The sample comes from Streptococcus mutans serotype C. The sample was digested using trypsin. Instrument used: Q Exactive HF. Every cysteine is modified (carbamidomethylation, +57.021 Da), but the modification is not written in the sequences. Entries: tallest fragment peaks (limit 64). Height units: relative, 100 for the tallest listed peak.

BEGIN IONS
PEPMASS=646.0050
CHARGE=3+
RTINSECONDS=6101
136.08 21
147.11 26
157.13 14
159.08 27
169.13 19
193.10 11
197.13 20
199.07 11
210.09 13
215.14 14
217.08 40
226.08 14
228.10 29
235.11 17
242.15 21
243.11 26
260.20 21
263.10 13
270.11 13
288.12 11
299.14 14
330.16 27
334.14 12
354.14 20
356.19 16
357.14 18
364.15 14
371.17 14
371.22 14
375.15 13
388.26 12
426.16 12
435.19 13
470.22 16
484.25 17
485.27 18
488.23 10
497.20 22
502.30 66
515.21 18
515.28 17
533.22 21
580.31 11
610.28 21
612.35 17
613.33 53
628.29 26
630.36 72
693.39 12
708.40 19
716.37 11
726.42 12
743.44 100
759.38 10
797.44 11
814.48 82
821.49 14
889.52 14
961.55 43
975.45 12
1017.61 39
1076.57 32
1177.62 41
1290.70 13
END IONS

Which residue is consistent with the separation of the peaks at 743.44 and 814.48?
A gap of 71.04 fits alanine (A), residue mass 71.04.

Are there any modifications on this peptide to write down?
Nope.

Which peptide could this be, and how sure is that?
ASSASEIITDFALQNQLK
Posterior probability: 0.99
Other contenders: none close

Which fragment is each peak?
- 743.44: y6
- 814.48: y7
- 630.36: y5
- 502.30: y4
- 613.33: y5-NH3
- 961.55: y8
- 1177.62: y10
- 217.08: internal SE
- 1076.57: y9
- 228.10: b3-H2O
- 330.16: internal SEI
- 159.08: b2
- 628.29: b7-H2O
- 243.11: internal QN
- 147.11: y1
- 242.15: internal LQ
- 260.20: y2
- 533.22: b6
- 197.13: internal IT-H2O
- 515.21: b6-H2O
- 485.27: y4-NH3
- 235.11: internal DF-CO
- 484.25: internal LQNQ
- 356.19: internal LQN
- 299.14: b4-H2O
- 215.14: internal IT
- 364.15: internal TDF
- 270.11: internal ASE-H2O
- 375.15: internal SASE
- 1290.70: y11
- 263.10: internal DF
- 435.19: internal TDFA
- 693.39: y12-H2O^2
- 388.26: y3
- 975.45: b10
- 199.07: internal SE-H2O
- 580.31: y10-H2O^2
- 288.12: internal ASE
- 759.38: b8

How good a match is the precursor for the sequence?
Against the calculated m/z of 646.0056, the error is -0.9 ppm.

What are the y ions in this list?
y1, y2, y3, y4, y5, y6, y7, y8, y9, y10 and y11.

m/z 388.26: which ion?
The peak at m/z 388.26 comes from y3, that is, the last 3 residues (QLK), charge 1+.